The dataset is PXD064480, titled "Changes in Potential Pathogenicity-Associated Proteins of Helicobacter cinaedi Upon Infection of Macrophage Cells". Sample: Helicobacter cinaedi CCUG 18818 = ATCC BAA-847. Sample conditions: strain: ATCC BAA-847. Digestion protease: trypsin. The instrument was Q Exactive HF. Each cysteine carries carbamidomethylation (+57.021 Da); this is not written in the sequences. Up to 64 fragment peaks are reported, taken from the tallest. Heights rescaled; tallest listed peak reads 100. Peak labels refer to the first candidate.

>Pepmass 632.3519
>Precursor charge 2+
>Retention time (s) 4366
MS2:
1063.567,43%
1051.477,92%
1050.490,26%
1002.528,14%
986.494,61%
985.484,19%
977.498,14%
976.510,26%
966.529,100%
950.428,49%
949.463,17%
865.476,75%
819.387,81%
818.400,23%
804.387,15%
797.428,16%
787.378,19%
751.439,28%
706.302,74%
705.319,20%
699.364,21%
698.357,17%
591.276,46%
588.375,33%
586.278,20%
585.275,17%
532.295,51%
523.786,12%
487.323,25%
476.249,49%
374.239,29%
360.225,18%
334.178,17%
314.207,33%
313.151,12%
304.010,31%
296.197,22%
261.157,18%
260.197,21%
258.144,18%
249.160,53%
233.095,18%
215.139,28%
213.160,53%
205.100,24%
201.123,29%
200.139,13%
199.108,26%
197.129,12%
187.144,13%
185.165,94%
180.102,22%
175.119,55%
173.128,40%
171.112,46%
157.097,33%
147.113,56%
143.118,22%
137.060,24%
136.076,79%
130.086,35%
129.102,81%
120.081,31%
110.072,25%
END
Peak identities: 147.113 is y1 +K, 260.197 is y2 +I, 374.239 is y3 +N, 487.323 is y4 +L, 588.375 is y5 +T, 751.439 is y6 +Y, 865.476 is y7 +N, 966.529 is y8 +T, 1063.567 is y9 +P, 532.295 is y9^2, 201.123 is b2 +IS, 129.102 is y1-18, 130.086 is y1-17, 523.786 is y9-17^2, 986.494 is b9-18, 173.128 is a2, 313.151 is internal PTN, 136.076 is imm. Y
ID: ISPTNYTLNIK
Est. probability: 99%
Alternatives: nothing close
Molecular formula: C57H94N14O18; Calculated monoisotopic mass: 1262.6871 Da; Precursor error: +1.7 ppm; Intensity explained: 36%; Backbone bonds with an ion: 9 of 10; Taxon: Helicobacter cinaedi